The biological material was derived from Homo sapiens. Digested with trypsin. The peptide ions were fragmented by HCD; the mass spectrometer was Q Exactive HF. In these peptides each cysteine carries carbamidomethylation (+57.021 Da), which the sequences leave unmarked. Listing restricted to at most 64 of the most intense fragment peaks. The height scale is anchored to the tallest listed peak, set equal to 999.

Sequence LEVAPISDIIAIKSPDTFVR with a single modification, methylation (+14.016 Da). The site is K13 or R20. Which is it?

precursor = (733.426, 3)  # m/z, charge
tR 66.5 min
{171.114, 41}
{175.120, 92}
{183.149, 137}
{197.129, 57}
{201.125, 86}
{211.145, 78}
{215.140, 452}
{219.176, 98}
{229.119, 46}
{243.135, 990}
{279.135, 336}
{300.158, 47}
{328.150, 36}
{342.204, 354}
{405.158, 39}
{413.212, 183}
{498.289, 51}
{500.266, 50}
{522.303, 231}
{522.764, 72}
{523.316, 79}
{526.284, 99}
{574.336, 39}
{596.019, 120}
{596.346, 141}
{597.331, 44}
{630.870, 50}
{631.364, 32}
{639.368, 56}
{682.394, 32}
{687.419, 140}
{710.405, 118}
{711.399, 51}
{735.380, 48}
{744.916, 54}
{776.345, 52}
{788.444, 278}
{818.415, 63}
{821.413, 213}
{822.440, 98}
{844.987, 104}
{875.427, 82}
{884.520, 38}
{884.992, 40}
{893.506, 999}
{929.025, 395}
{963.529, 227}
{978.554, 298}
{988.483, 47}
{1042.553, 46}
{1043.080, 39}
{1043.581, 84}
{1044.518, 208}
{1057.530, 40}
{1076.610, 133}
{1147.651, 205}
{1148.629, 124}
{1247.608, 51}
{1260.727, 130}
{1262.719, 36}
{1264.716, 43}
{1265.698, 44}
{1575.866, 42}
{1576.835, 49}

y1 at 175.120, y4 at 522.303 and y7 at 821.413: consistent with K13, not with R20. The modified residue is K13: LEVAPISDIIAIK(+14.02)SPDTFVR.

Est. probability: 90%
What each peak is:
- y16++, 893.506
- b2, 243.135
- a2, 215.140
- y17++, 929.025
- b3, 342.204
- y18++, 978.554
- y14++, 788.444
- y4, 522.303
- y8, 963.529
- y7, 821.413
- y10, 1147.651
- y12++, 687.419
- internal PI-CO, 183.149
- y9, 1076.610
- y11, 1260.727
- b7, 710.405
- y15++, 844.987
- internal PISDI, 526.284
- y1, 175.120
- internal IS, 201.125
- y19++ 13C, 1043.581
- internal PI, 211.145
- internal PISDII, 639.368
- y13++, 744.916
- y11++, 630.870
- internal EV, 229.119
- y14, 1575.866
- internal VA, 171.114
- y16-NH3++, 884.992
- y19++, 1043.080
- y10++, 574.336
- y16-H2O++, 884.520